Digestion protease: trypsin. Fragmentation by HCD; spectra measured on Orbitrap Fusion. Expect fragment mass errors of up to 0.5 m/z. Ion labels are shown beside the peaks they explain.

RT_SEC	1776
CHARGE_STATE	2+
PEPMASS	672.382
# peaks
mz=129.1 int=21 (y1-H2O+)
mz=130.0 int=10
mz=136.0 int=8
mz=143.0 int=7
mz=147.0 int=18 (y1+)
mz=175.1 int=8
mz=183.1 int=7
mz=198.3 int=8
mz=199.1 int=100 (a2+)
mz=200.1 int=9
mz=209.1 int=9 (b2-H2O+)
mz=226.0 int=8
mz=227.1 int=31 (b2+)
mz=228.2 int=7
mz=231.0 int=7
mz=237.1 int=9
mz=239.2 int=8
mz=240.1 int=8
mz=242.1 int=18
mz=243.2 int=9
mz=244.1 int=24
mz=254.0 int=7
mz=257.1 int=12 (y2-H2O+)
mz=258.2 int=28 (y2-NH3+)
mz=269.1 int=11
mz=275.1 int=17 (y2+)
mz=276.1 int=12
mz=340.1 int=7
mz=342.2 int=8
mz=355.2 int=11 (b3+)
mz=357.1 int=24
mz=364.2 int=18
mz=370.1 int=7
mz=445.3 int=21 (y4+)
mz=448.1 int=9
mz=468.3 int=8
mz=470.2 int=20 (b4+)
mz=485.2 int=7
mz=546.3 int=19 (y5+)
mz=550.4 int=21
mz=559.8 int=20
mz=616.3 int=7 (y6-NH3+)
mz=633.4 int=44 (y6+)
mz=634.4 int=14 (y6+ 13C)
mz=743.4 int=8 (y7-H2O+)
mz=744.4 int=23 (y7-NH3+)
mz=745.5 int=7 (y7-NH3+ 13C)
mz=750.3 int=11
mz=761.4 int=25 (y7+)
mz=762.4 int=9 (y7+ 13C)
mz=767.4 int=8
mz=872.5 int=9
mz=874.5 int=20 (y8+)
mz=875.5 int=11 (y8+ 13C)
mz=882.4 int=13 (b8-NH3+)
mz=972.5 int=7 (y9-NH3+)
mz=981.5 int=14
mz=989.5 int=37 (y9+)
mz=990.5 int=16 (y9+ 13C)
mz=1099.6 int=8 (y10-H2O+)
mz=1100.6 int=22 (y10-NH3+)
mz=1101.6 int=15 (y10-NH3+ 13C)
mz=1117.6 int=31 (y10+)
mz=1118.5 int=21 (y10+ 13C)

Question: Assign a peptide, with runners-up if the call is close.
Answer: LIQDLQSTGIQK
Probability correct: 99%

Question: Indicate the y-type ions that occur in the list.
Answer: y1, y2, y4, y5, y6, y7, y8, y9 and y10.